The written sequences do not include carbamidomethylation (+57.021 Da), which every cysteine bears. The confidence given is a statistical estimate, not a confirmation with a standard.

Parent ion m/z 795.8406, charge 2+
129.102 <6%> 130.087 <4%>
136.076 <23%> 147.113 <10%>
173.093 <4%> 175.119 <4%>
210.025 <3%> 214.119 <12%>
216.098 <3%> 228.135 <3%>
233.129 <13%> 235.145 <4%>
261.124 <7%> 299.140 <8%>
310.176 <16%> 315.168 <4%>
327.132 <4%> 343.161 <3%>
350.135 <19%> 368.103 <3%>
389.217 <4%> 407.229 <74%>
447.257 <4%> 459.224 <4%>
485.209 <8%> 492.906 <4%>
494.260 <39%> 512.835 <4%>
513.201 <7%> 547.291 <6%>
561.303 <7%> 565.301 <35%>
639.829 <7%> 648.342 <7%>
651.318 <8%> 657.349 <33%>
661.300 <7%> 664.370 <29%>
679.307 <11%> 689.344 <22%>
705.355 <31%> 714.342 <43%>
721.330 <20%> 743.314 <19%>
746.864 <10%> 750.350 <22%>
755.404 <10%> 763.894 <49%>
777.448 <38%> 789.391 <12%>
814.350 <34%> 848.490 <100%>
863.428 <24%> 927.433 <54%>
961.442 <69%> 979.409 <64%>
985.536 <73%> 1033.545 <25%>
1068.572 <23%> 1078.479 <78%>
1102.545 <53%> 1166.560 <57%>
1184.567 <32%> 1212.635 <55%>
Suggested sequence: ADYYVEECNNVSK (99%)
Modified residues: only the fixed ones
Formula: C67H99N17O26S
Monoisotopic mass: 1589.6668 Da
Precursor error: -0.1 ppm
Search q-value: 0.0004
From protein: Mitochondrial outer membrane transport complex Sam37/metaxin N-terminal domain-containing protein (PPAR00522_LOCUS10786, A0A7S0YDQ1)
Residues: 32-44
Peak annotations: 129.102 [y1-H2O] | 130.087 [y1-NH3] | 136.076 [imm(Y)] | 147.113 [y1] | 350.135 [b3] | 447.257 [y4] | 513.201 [b4] | 561.303 [y5] | 721.330 [y6] | 979.409 [y8] | 1078.479 [y9]

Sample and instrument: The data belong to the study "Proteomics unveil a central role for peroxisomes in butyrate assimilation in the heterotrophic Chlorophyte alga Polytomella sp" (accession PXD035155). Sample from Polytomella sp. SAG 198.80. Sample details: strain: SAG 198.80; material: cells; medium: HBP medium with butyrate (1 gC/L); time: exponential growth phase. The peptides come from proteins digested with trypsin. Mass spectrometer used: Q Exactive HF.